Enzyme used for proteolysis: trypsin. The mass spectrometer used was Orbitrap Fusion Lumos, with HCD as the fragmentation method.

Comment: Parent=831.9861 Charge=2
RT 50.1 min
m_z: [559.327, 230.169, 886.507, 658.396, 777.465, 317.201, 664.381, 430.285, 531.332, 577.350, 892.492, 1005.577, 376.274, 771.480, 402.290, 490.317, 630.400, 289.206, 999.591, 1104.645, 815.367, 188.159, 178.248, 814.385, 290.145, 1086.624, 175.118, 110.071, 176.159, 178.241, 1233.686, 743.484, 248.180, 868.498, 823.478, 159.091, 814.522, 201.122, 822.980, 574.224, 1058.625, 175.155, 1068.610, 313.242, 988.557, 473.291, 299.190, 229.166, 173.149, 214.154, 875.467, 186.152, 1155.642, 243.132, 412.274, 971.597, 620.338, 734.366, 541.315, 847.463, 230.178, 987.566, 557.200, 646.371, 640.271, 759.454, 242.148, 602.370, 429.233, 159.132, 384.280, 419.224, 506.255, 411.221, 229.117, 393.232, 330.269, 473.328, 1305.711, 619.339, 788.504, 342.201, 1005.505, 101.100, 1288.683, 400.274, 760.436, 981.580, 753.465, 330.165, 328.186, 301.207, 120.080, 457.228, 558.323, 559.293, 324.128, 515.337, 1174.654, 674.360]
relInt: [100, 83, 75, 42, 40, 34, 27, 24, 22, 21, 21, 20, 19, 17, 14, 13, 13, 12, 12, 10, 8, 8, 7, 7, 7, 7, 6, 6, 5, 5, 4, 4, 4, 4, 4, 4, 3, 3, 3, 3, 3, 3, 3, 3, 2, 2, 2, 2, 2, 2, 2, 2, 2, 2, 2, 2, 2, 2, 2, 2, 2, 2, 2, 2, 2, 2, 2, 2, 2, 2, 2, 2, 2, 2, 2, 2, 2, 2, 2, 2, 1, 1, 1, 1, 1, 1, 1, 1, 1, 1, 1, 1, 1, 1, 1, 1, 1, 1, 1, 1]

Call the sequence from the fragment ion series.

The precursor has m/z 831.9861 and charge 2+, which gives a neutral mass of 1661.958 Da.

Reading the y ions from the C-terminus, with water plus a proton (19.018) as the start:
y1 376.274: +357.256 = K(+229.16)
y2 490.317: +114.043 = N
y3 577.350: +87.033 = S
y4 664.381: +87.031 = S
y5 777.465: +113.084 = L/I
y6 892.492: +115.027 = maybe D
y7 1005.577: +113.085 = L/I
y8 1104.645: +99.068 = V
y9 1233.686: +129.041 = E
Taking the last y ion from MH+ leaves 429.28 = a gap that fits L/I + S, or T + V, after taking off the terminal +229.16 (order open)

b-ion ladder, read starting at the N-terminus, from a single proton (1.007):
b1 317.201: +316.194 = S with the terminal +229.16
b2 430.285: +113.084 = L/I
b3 559.327: +129.042 = E
b4 658.396: +99.069 = V
b5 771.480: +113.084 = L/I
b6 886.507: +115.027 = maybe D
b7 999.591: +113.084 = L/I
b8 1086.624: +87.033 = S
From the end of the b ladder to the whole peptide (MH+, less water): 558.33 = a stretch of undetermined residues

The steps fix [TMT6plex]-SLEVL[115.027]LSSNK[TMT6plex], where a mass stands for residues that they leave open. L = Leu or Ile.

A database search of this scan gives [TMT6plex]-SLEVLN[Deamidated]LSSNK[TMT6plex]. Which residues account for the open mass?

115.027: N[Deamidated], 115.027 by calculation
The peptide's calculated mass is 1661.961 Da.

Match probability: 99%
Explained peaks: 201.122 = int LS, 229.117 = int EV, 230.169 = tag ion, 243.132 = int LE, 289.206 = a1, 317.201 = b1, 328.186 = int VLN[Deamidated], 342.201 = int LEV, 376.274 = y1, 402.290 = a2, 412.274 = b2-H2O, 429.233 = int LN[Deamidated]LS, 430.285 = b2, 457.228 = int EVLN[Deamidated], 473.291 = y2-NH3, 490.317 = y2, 531.332 = a3, 541.315 = b3-H2O, 559.327 = b3, 577.350 = y3, 630.400 = a4, 646.371 = y4-H2O, 658.396 = b4, 664.381 = y4, 743.484 = a5, 753.465 = b5-H2O, 759.454 = y5-H2O, 760.436 = y5-NH3, 771.480 = b5, 777.465 = y5, 822.980 = p-H2O(2+), 823.478 = p-NH3(2+), 868.498 = b6-H2O, 875.467 = y6-NH3, 886.507 = b6, 892.492 = y6, 971.597 = a7, 981.580 = b7-H2O, 987.566 = y7-H2O, 988.557 = y7-NH3, 999.591 = b7, 1005.577 = y7, 1058.625 = a8, 1068.610 = b8-H2O, 1086.624 = b8, 1104.645 = y8, 1155.642 = b9-H2O, 1233.686 = y9